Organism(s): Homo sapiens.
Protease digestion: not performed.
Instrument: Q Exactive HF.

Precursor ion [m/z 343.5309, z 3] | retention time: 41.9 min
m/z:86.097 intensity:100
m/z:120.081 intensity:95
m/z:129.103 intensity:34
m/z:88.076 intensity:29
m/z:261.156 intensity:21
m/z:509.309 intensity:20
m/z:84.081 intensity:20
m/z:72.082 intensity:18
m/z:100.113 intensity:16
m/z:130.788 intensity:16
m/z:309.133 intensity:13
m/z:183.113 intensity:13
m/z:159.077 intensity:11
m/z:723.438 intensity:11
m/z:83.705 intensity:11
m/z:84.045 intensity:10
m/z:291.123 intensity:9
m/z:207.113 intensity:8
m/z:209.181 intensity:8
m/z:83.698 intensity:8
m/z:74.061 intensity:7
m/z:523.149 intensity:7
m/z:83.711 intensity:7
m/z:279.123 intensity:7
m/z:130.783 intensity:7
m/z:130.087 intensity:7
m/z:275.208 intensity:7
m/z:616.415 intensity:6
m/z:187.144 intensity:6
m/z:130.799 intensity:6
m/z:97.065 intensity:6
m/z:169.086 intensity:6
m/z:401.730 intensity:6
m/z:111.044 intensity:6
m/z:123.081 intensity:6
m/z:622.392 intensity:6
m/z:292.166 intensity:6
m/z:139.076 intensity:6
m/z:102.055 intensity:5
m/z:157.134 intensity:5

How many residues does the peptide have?
Residue count: 9.

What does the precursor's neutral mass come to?
Subtract 1.00728 from the m/z and multiply the result by 3: 1027.571 Da.

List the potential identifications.
FSATLAYKK (0.99)

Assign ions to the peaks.
74.061 -> y1++ | 84.081 -> imm K-NH3 | 86.097 -> imm L/I | 120.081 -> imm F | 129.103 -> y1-H2O | 130.087 -> y1-NH3 | 159.077 -> int(SA) | 207.113 -> a2 | 275.208 -> y2 | 292.166 -> int(YK) | 509.309 -> y4 | 622.392 -> y5 | 723.438 -> y6

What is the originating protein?
Dedicator of cytokinesis protein 2 (DOCK2, Q92608), residues 704 to 712.